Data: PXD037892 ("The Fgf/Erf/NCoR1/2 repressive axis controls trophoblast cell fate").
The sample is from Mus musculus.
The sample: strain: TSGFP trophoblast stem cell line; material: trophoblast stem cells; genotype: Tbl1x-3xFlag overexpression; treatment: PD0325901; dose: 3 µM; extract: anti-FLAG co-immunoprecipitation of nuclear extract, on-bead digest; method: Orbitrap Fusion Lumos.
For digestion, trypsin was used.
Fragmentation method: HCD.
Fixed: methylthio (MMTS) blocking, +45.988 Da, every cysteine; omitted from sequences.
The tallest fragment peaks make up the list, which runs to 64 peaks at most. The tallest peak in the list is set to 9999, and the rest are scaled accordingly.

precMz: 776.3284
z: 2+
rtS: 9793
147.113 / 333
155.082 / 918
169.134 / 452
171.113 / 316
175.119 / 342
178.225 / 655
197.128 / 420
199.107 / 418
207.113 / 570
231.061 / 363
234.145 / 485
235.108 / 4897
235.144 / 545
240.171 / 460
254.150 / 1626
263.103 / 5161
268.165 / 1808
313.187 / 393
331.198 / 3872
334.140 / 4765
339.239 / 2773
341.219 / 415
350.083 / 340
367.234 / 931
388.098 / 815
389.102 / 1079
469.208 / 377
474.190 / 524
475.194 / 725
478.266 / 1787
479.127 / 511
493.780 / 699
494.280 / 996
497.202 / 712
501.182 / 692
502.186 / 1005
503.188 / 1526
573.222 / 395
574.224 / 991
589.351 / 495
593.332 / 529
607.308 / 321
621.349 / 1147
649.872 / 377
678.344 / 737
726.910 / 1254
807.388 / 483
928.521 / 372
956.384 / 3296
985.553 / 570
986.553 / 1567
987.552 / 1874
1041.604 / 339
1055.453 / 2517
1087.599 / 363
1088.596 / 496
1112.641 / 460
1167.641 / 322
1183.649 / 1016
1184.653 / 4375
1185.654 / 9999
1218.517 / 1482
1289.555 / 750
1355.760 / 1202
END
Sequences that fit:
1. DFAYVCEAEFPSK, probability 99%
Mods: only the fixed ones
Calculated mass: 1550.6422 Da
Explained intensity: 40%
Source protein: Transcription factor AP-2 gamma (Tfap2c, Q61312)
Location: 315-327
Organism: Mus musculus
Observed mass: 1550.642 Da
Peak assignments:
* 263.103 = b2
* 235.108 = a2
* 334.140 = b3
* 331.198 = y3
* 956.384 = y8
* 1055.453 = y9
* 478.266 = y4
* 1218.517 = y10
* 1289.555 = y11
* 678.344 = y6
* 497.202 = b4
* 479.127 = int. CEAE
* 234.145 = y2
* 807.388 = y7
* 313.187 = y3-H2O
* 469.208 = a4
* 350.083 = int. CEA
* 147.113 = y1
* 607.308 = y5
Probable co-eluting peptide: VPGLPTPIENMILR [z=2] - y1 175.119, b2 197.128, b3 254.150, b4 367.234, y8 985.553, y10 1183.649